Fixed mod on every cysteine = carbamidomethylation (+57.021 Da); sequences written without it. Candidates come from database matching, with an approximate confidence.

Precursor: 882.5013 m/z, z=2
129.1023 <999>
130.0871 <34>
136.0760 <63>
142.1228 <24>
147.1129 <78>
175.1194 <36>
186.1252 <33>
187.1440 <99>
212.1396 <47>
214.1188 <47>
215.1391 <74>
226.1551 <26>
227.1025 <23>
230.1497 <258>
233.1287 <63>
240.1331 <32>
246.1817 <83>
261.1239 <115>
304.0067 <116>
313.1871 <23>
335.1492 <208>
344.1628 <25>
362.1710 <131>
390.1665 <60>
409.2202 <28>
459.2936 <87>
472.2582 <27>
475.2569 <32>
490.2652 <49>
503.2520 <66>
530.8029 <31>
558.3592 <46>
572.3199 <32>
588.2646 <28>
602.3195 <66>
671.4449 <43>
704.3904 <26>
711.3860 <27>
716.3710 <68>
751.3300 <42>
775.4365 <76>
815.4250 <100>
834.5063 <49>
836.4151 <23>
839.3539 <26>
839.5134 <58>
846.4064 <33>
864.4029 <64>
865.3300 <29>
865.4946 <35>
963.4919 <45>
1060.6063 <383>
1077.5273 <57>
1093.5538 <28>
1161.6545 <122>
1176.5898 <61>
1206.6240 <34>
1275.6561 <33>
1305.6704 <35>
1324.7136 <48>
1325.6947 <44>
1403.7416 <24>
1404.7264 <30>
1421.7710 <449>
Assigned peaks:
m/z 147.1129: y1 +K
m/z 246.1817: y2 +V
m/z 459.2936: y4 +NV
m/z 558.3592: y5 +V
m/z 671.4449: y6 +L
m/z 834.5063: y7 +Y
m/z 1060.6063: y9 +PE
m/z 530.8029: y9++
m/z 1161.6545: y10 +T
m/z 1324.7136: y11 +Y
m/z 1421.7710: y12 +P
m/z 711.3860: y12++
m/z 775.4365: y13++ +K
m/z 215.1391: b2 +IT
m/z 704.3904: b6
m/z 1093.5538: b9 +PEY
m/z 1206.6240: b10 +L
m/z 129.1023: y1-H2O
m/z 130.0871: y1-NH3
m/z 572.3199: y10-H2O++
m/z 1403.7416: y12-H2O
m/z 1404.7264: y12-NH3
m/z 187.1440: a2
m/z 313.1871: int(VNV)
m/z 344.1628: int(PYT-H2O)
m/z 362.1710: int(PYT)
m/z 390.1665: int(PEY)
m/z 490.2652: int(TKPY)
m/z 503.2520: int(PEYL)
m/z 588.2646: int(PYTPE)
m/z 602.3195: int(PEYLV)
m/z 751.3300: int(PYTPEY)
m/z 136.0760: immonium Y
Peptide: ITKPYTPEYLVNVVK
Conf.: 99%
Competing matches: none
Modifications: none
Error: +0.6 ppm
Matched intensity: 65%
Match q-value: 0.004
Precursor neutral mass: 1762.988 Da
Specificity: one end was not made by the enzyme

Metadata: Species sampled: Helicobacter cinaedi CCUG 18818 = ATCC BAA-847. Sample conditions: strain: ATCC BAA-847. Digestion was done with trypsin. The spectra were recorded on Q Exactive HF.